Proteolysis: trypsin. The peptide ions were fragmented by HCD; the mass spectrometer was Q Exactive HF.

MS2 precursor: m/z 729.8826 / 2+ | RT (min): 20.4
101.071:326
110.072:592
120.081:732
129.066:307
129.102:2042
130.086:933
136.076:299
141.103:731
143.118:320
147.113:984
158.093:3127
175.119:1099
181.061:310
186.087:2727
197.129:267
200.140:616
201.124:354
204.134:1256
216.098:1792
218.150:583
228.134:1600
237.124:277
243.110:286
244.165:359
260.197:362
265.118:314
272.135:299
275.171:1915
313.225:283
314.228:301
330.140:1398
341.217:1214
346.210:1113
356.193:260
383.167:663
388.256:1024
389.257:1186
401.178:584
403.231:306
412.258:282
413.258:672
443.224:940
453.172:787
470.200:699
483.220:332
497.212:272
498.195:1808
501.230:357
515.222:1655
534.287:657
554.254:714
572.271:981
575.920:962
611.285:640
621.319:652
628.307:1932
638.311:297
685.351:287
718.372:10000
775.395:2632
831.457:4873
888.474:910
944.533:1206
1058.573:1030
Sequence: [+57.0215]-GASQNIIPSSTGAAK - 65%
Neutral mass: 1457.751 Da
Annotation: imm Q 101.07 | internal GA 129.07 | y1-H2O 129.10 | y1-NH3 130.09 | y1 147.11 | a2 158.09 | b2 186.09 | y2-H2O 200.14 | y2-NH3 201.12 | internal SQ 216.10 | y2 218.15 | internal NI 228.13 | internal QN 243.11 | internal SQN 330.14 | internal NII 341.22 | y4 346.21 | internal QNI 356.19 | b4-H2O 383.17 | b4 401.18 | internal SQNI 443.22 | b5-H2O 497.21 | b5-NH3 498.20 | internal PSSTGA 501.23 | b5 515.22 | y6 534.29 | b6-NH3 611.29 | y7 621.32 | b6 628.31 | y8 718.37 | y9 831.46 | y10 944.53 | y11 1058.57